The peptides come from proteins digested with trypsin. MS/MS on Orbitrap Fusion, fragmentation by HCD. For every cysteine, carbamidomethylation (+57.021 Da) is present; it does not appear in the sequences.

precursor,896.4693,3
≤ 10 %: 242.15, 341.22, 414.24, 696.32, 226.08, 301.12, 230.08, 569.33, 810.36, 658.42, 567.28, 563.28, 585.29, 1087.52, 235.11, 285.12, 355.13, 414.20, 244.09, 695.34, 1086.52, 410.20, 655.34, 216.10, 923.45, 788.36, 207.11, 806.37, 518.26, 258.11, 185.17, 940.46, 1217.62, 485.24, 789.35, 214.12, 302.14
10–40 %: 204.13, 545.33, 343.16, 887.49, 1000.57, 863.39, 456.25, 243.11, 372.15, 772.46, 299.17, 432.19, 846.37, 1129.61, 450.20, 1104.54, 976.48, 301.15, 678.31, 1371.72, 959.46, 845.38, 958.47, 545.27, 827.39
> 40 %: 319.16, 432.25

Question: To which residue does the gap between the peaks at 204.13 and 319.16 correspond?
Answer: The difference is 115.03, which corresponds to asparagine (N) with deamidation, residue mass 115.03.

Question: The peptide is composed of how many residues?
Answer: Residues: 24.

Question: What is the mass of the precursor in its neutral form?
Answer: From (m/z − 1.00728) × 3 we get 2686.386 Da.

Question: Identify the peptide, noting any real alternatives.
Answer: FSNTLDQGIQLVNQEIDNLLIN[Deamidated]GK
Posterior probability: 99%

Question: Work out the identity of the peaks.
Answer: 204.13 is y2, 319.16 is y3, 432.25 is y4, 545.33 is y5, 658.42 is y6, 772.46 is y7, 887.49 is y8, 1000.57 is y9, 1129.61 is y10, 1371.72 is y12, 235.11 is b2, 450.20 is b4, 563.28 is b5, 678.31 is b6, 806.37 is b7, 863.39 is b8, 976.48 is b9, 1104.54 is b10, 1217.62 is b11, 301.15 is y3-H2O, 302.14 is y3-NH3, 414.24 is y4-H2O, 432.19 is b4-H2O, 545.27 is b5-H2O, 788.36 is b7-H2O, 789.35 is b7-NH3, 845.38 is b8-H2O, 846.37 is b8-NH3, 958.47 is b9-H2O, 959.46 is b9-NH3, 1086.52 is b10-H2O, 1087.52 is b10-NH3, 207.11 is a2, 214.12 is internal VN, 216.10 is internal NT, 230.08 is internal DN, 242.15 is internal IQ, 243.11 is internal NQ, 244.09 is internal DQ, 258.11 is internal QE, 299.17 is internal QGI, 301.12 is internal DQG, 341.22 is internal QLV, 343.16 is internal IDN, 372.15 is internal NQE, 414.20 is internal LDQG, 456.25 is internal IDNL, 485.24 is internal NQEI